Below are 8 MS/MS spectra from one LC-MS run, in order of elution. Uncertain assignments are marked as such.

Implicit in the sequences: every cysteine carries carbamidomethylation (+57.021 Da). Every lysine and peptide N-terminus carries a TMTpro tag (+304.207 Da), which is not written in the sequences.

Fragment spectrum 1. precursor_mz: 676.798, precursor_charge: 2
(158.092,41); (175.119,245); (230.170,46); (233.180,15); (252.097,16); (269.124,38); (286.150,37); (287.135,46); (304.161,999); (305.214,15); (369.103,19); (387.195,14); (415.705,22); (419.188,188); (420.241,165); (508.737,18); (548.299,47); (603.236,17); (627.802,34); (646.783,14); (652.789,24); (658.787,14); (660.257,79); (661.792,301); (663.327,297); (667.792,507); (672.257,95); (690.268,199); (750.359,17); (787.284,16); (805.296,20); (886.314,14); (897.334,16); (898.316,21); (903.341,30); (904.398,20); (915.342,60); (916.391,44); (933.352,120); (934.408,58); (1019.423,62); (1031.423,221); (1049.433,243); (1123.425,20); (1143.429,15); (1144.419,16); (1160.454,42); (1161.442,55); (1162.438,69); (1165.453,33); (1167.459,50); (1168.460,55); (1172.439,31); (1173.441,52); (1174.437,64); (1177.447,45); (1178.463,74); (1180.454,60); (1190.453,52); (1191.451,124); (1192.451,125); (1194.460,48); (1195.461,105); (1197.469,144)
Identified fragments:
ion	m/z
y1	175.119
y2	304.161
y3	419.188
y5	603.236
y6	690.268
y7	805.296
y8	933.352
b1	420.241
b2	548.299
b3	663.327
b4	750.359
b6	934.408
b7	1049.433
y1-NH3	158.092
y2-H2O	286.150
y2-NH3	287.135
y6-H2O	672.257
y7-H2O	787.284
y8-H2O	915.342
b6-H2O	916.391
b7-H2O	1031.423
b8-H2O	1160.454
b8-NH3	1161.442
p-H2O^2	667.792
intact tag	305.214
b8-NH3+i	1162.438
Assignment: DQDSS(-h2o)DDER
Confidence in the match: 85%

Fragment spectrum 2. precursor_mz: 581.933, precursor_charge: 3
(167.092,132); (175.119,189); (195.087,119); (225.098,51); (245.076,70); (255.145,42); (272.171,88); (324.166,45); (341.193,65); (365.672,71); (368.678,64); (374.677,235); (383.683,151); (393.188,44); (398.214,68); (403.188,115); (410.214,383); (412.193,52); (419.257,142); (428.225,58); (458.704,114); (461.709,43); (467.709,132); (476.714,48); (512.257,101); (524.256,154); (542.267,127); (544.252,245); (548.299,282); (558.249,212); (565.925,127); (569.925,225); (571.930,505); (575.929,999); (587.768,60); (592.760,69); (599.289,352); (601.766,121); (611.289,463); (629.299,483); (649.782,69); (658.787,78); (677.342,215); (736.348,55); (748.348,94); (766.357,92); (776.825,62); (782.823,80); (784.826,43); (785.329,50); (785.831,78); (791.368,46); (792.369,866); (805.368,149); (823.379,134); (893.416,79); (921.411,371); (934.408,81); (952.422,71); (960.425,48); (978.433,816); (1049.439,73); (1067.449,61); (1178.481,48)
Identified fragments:
ion	m/z
y1	175.119
y2	272.171
y3	341.193
y4	428.225
y5	542.267
y6	629.299
y7	766.357
y7^2	383.683
y8	823.379
y8^2	412.193
y9	952.422
y9^2	476.714
y10	1067.449
b1	419.257
b2	548.299
b3	677.342
b4	792.369
b5	921.411
b6	978.433
b7^2	558.249
b8^2	601.766
b9^2	658.787
y2-NH3	255.145
y3-NH3	324.166
y4-H2O	410.214
y5-H2O	524.256
y6-H2O	611.289
y7-H2O	748.348
y7-H2O^2	374.677
y8-H2O	805.368
y8-H2O^2	403.188
y9-H2O	934.408
y9-H2O^2	467.709
y10-H2O	1049.439
y11-H2O	1178.481
b6-H2O	960.425
b8-H2O^2	592.760
b9-H2O^2	649.782
b12-NH3^2	776.825
a5	893.416
p-H2O^3	575.929
internal GH-CO	167.092
internal GH	195.087
internal HS	225.098
internal ED	245.076
Assignment: NEEDEGHSNSS(-h2o)PR
Confidence in the match: 85%

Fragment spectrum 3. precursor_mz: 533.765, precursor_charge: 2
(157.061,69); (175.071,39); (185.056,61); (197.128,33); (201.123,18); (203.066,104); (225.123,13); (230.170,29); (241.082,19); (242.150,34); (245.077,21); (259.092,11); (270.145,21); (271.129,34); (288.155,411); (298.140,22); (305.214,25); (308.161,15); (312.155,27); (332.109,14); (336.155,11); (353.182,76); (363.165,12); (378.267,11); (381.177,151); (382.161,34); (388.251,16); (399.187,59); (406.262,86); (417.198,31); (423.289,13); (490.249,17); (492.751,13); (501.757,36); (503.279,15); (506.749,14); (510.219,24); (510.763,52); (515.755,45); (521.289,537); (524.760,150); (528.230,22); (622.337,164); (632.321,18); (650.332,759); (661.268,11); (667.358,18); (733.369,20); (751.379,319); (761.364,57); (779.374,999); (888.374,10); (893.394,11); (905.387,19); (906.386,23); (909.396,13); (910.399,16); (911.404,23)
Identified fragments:
ion	m/z
y2	175.071
y3	288.155
y4	417.198
y6	661.268
b1	406.262
b2	521.289
b3	650.332
b4	779.374
y2-H2O	157.061
y3-H2O	270.145
y4-H2O	399.187
y5-H2O	528.230
b2-H2O	503.279
b3-H2O	632.321
b4-H2O	761.364
a1	378.267
a3	622.337
a4	751.379
p-H2O^2	524.760
internal IS	201.123
internal EE-H2O	241.082
internal DE	245.077
internal EE	259.092
intact tag	305.214
Assignment: TDEEISS(-h2o)
Confidence in the match: 80%
Alternatives: TDEEIS(-h2o)S, probability 10%
The peaks do not settle the modification site.

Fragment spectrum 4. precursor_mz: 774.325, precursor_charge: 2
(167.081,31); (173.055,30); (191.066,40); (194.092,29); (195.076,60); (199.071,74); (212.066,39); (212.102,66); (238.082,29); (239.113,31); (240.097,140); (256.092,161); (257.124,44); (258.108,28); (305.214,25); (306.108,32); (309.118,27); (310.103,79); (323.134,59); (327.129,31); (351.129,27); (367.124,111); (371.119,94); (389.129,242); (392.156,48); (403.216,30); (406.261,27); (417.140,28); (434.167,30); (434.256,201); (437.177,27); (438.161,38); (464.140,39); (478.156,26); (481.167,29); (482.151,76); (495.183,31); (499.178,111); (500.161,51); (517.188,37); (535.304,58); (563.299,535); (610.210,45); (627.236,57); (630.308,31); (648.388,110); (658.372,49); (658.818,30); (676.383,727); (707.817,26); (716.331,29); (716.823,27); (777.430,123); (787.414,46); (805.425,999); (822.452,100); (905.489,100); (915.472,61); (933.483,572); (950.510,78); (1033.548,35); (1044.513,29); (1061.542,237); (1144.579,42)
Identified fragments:
ion	m/z
y2	191.066
b1	434.256
b2	563.299
b3	676.383
b4	805.425
b5	933.483
b6	1061.542
y2-H2O	173.055
y4-H3PO4	389.129
y5-H3PO4	517.188
b3-H2O	658.372
b4-H2O	787.414
b5-H2O	915.472
b6-NH3	1044.513
b7-H3PO4	1144.579
a1	406.261
a2	535.304
a3	648.388
a4	777.430
a5	905.489
a6	1033.548
internal EQ-H2O	240.097
internal QQ	257.124
internal EQ	258.108
intact tag	305.214
Assignment: EELEQQT(ph)DGD
Confidence in the match: 99%

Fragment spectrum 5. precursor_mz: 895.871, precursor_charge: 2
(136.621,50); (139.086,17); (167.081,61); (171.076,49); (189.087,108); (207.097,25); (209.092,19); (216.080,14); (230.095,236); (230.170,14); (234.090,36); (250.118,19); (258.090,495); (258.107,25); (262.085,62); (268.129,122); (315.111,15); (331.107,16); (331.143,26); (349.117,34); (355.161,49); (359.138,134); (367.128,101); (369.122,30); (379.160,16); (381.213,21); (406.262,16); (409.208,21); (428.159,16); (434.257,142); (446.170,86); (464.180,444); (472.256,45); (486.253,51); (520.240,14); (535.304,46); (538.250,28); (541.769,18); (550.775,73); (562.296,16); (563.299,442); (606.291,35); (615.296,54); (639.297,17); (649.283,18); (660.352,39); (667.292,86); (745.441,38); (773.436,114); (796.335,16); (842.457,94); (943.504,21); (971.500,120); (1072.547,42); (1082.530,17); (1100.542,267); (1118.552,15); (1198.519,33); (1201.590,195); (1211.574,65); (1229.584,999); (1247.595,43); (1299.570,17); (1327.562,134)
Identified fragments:
ion	m/z
y2	207.097
y3	367.128
y4	464.180
b1	434.257
b2	563.299
b3	660.352
b4	773.436
b7	1198.519
b8	1327.562
y2-H2O	189.087
y3-H2O	349.117
y4-H2O	446.170
b5-H3PO4	842.457
b6-H3PO4	971.500
b7-H3PO4	1100.542
b8-H3PO4	1229.584
a1	406.262
a2	535.304
a4	745.441
a8	1299.570
internal PC-CO	230.095
internal CT-CO	234.090
internal PC	258.090
internal CT	262.085
internal PCT	359.138
Assignment: EEPLS(ph)EEEPCTS
Confidence in the match: 99%

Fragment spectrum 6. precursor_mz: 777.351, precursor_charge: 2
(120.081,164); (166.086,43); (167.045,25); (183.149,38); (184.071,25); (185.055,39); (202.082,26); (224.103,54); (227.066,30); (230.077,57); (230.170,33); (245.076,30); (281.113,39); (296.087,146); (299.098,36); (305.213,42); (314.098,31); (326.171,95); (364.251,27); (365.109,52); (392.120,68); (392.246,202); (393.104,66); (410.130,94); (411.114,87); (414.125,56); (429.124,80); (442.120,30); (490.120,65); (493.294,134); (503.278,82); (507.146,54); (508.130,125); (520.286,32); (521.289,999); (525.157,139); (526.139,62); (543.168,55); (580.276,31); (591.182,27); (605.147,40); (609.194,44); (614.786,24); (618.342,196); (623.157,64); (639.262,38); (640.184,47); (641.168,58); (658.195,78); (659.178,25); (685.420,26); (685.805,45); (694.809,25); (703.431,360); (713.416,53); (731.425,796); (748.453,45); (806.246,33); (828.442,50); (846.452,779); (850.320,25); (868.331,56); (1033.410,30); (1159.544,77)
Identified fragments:
ion	m/z
y1	166.086
y2	281.113
y9	1033.410
b1	392.246
b2	521.289
b3	618.342
b4	731.425
b5	846.452
b8	1159.544
y7-NH3	806.246
b2-H2O	503.278
b4-H2O	713.416
b5-H2O	828.442
a1	364.251
a2	493.294
a4	703.431
internal S(-h2o)D-H2O	167.045
internal S(-h2o)D	185.055
internal DN-CO	202.082
internal DE-H2O	227.066
internal DN	230.077
internal DE	245.076
internal DES(-h2o)-H2O	296.087
internal S(-h2o)DN	299.098
internal DES(-h2o)	314.098
internal PLD	326.171
internal S(-h2o)DND	414.125
internal DES(-h2o)D	429.124
internal PLDES(-h2o)D	639.262
Imm-F	120.081
intact tag	305.213
Assignment: SEPLDES(-h2o)DNDF
Confidence in the match: 80%
Alternatives: SEPLDE(-h2o)SDNDF, probability 5%
The peaks do not settle the modification site.

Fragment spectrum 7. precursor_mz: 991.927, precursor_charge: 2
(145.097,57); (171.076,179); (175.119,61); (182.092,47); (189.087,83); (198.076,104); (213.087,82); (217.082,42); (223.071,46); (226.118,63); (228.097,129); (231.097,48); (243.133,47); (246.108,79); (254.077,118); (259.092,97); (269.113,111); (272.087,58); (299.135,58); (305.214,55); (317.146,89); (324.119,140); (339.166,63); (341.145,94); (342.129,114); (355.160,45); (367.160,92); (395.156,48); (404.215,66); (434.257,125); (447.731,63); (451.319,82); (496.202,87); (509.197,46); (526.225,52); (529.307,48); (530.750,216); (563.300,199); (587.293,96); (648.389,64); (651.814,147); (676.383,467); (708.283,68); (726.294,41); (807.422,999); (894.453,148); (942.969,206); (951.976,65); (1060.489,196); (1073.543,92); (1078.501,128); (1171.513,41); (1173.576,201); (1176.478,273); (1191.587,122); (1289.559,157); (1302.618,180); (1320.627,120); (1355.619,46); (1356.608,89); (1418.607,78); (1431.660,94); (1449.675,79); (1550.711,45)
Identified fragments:
ion	m/z
b1	434.257
b2	563.300
b3	676.383
b4	807.422
b5	894.453
b7	1176.478
b8	1289.559
b9	1418.607
y2-H2O	189.087
y3-H2O	246.108
y4-H2O	317.146
b7-H3PO4	1078.501
b8-H3PO4	1191.587
b9-H3PO4	1320.627
b10-H3PO4	1449.675
b11-H3PO4	1550.711
a3	648.389
internal ET-H2O	213.087
internal ET	231.097
internal EL	243.133
internal EE	259.092
intact tag	305.214
Assignment: EELMSS(ph)DLEETAGST
Confidence in the match: 99%

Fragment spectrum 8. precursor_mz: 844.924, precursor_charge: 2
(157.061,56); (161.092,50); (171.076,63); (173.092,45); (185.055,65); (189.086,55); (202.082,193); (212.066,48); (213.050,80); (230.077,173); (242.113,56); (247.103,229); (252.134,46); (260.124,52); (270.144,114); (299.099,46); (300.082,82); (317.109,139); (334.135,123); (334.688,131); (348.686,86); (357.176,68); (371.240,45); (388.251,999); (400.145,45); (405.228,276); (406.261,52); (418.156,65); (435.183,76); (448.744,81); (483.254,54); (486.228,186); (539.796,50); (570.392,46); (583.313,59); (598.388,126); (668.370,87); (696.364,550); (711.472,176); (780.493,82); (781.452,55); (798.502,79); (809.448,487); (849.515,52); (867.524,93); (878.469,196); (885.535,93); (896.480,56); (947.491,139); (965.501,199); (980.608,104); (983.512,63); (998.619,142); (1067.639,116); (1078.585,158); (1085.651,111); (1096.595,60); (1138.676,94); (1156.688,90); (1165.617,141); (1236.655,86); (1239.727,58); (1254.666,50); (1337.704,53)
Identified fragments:
ion	m/z
y2	247.103
y3	334.135
y4	435.183
b1	486.228
b3	696.364
b4	809.448
b5	896.480
b6	983.512
b7	1096.595
b9	1254.666
y2-NH3	230.077
y3-NH3	317.109
y4-NH3	418.156
b3-H3PO4	598.388
b4-H3PO4	711.472
b5-H3PO4	798.502
b5-H2O	878.469
b6-H3PO4	885.535
b6-H2O	965.501
b7-H3PO4	998.619
b7-H2O	1078.585
b8-H3PO4	1085.651
b8-H2O	1165.617
b9-H3PO4	1156.688
b9-H2O	1236.655
b10-H2O	1337.704
a3	668.370
a4	781.452
internal TS-CO	161.092
internal TS-H2O	171.076
internal AT	173.092
internal TS	189.086
internal SN	202.082
internal SAT-H2O	242.113
internal SAT	260.124
Assignment: T(ph)PLLSSLSATSNN
Confidence in the match: 99%

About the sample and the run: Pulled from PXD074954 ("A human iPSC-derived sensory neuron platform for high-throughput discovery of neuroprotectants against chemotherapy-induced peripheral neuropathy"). Material from Homo sapiens was analysed. SDS lysis, reduction/alkylation, methanol/chloroform precipitation, Lys-C/trypsin digestion, Fe-NTA phosphopeptide enrichment, TMTpro 18plex labelling, high-pH reversed-phase fractionation into 24 fractions, LC-MS/MS on Orbitrap Ascend. Experimental condition: run type: fraction series; extract: Fe-NTA phosphopeptide enrichment; fraction: 5. Peptides were produced with trypsin as the protease. Instrument = Orbitrap Ascend; fragmentation = HCD.